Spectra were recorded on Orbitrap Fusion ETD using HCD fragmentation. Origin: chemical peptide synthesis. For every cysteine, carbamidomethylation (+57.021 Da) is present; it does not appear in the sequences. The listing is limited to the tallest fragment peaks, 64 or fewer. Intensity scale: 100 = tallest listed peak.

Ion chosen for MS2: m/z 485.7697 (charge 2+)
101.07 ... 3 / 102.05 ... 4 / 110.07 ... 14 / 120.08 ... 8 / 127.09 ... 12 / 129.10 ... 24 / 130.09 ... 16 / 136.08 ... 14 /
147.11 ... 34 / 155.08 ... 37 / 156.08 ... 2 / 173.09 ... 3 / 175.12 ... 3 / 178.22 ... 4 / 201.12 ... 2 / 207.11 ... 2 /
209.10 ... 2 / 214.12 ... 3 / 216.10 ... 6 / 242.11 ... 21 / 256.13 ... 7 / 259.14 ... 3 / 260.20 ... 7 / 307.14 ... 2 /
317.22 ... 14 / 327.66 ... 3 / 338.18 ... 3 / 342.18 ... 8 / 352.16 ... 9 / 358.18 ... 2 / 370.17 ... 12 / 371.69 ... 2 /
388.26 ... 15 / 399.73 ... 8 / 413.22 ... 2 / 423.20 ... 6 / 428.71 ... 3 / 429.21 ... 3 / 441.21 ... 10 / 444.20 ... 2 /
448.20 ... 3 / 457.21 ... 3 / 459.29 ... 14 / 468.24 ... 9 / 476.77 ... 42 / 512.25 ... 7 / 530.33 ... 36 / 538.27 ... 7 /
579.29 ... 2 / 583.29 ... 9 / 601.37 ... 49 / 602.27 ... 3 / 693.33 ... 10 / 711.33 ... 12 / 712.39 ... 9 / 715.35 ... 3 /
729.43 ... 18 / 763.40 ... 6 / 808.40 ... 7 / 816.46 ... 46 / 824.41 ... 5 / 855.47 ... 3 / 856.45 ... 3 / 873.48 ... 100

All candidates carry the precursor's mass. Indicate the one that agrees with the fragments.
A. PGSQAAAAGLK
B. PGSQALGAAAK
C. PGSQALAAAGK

Best fit: A
The b and y ions that match come to 17 for A, 11 for B and 11 for C.

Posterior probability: 0.99
Labelled peaks:
147.11,y1
260.20,y2
317.22,y3
388.26,y4
459.29,y5
530.33,y6
601.37,y7
729.43,y8
816.46,y9
873.48,y10
155.08,b2
242.11,b3
370.17,b4
441.21,b5
512.25,b6
583.29,b7
711.33,b9
129.10,y1-H2O
130.09,y1-NH3
712.39,y8-NH3
399.73,y9-H2O++
855.47,y10-H2O
856.45,y10-NH3
352.16,b4-H2O
423.20,b5-H2O
693.33,b9-H2O
127.09,a2
214.12,a3
342.18,a4
413.22,a5
476.77,precursor-H2O++
216.10,internal SQ
101.07,immonium Q